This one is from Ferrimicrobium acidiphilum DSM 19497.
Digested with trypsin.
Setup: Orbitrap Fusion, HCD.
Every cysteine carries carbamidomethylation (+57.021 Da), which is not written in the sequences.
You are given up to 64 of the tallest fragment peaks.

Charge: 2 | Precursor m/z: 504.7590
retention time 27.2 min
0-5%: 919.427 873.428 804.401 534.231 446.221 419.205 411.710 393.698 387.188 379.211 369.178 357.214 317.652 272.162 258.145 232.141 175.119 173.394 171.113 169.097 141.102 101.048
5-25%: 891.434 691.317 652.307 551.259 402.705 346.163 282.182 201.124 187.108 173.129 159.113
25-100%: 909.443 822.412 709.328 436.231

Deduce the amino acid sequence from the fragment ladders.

The precursor sits at m/z 504.7590 with charge 2+, so the neutral mass is 1007.503 Da.

y ions: C-terminus first, starting mass water plus a proton (19.018):
y1 175.119: +156.101 = R
y2 232.141: +57.022 = G
y3 379.211: +147.070 = F
y4 436.231: +57.020 = G
y5 551.259: +115.028 = D
y6 652.307: +101.048 = T
y7 709.328: +57.021 = G
y8 822.412: +113.084 = L/I
y9 909.443: +87.031 = S
Gap between the last y ion and the whole peptide (MH+): 99.07 = V

b series, reading in from the N-terminus, initial value a proton (1.007):
b2 187.108: +186.101 = a gap that could be S + V
b4 357.214: +170.106 = a gap that could be A + V, or G + L/I

The assignment is VSLGTDGFGR, and calculation gives its mass as 1007.504 Da. The steps do not tell L from I, so the letters chosen there are not shown by the ladders.

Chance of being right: 0.99
What each peak is:
* 159.11 = a2
* 169.10 = b2-H2O
* 171.11 = int LG
* 173.13 = int SL-CO
* 175.12 = y1
* 187.11 = b2
* 201.12 = int SL
* 232.14 = y2
* 258.15 = int SLG
* 272.16 = int LGT
* 282.18 = b3-H2O
* 317.65 = y6-H2O 2+
* 346.16 = y7-H2O 2+
* 357.21 = b4
* 379.21 = y3
* 387.19 = int LGTD
* 402.71 = y8-H2O 2+
* 411.71 = y8 2+
* 419.21 = y4-NH3
* 436.23 = y4
* 446.22 = y9-H2O 2+
* 534.23 = y5-NH3
* 551.26 = y5
* 652.31 = y6
* 691.32 = y7-H2O
* 709.33 = y7
* 804.40 = y8-H2O
* 822.41 = y8
* 891.43 = y9-H2O
* 909.44 = y9